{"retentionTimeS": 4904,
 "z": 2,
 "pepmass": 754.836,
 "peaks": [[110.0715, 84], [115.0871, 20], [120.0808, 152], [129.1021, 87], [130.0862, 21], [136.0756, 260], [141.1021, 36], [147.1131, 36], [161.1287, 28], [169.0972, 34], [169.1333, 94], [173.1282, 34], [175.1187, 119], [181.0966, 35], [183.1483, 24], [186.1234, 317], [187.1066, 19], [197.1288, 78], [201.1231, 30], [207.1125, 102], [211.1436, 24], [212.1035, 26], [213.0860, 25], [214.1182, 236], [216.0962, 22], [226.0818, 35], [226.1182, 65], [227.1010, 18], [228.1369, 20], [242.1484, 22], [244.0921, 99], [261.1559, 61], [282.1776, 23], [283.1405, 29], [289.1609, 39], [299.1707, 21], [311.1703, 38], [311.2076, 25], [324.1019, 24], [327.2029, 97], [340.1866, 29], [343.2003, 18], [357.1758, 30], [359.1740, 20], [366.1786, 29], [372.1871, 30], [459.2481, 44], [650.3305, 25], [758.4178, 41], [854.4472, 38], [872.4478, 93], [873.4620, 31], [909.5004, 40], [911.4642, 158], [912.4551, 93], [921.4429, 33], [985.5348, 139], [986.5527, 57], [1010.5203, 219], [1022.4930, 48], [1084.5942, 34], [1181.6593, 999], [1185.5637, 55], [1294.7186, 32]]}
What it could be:
1. YC(+57.02)YTSFLDFHR (confidence 0.99)
Modified residues: carbamidomethylation on C2; Molecular formula: C70H93N17O19S; Calculated mass: 1507.6554 Da; Backbone bonds with an ion: 5 of 10; Taxon: Apis mellifera
Identified fragments:
136.0756	immonium Y
120.0808	immonium F
175.1187	y1
110.0715	immonium H
1185.5637	y9
1022.4930	y8
459.2481	y3
921.4429	y7
324.1019	b2
Likely co-fragmented peptide: NVLPVLNNLLENR (2+, m/z 754.43): b2 214.1182, y2 289.1609, b3 327.2029, y6 758.4178, y8 985.5348, y10 1181.6593

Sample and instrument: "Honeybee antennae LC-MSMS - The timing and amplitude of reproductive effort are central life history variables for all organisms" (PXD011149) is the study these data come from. Sample species: Apis mellifera. The proteins were cleaved with trypsin. The mass spectrometer used for acquisition was Q Exactive.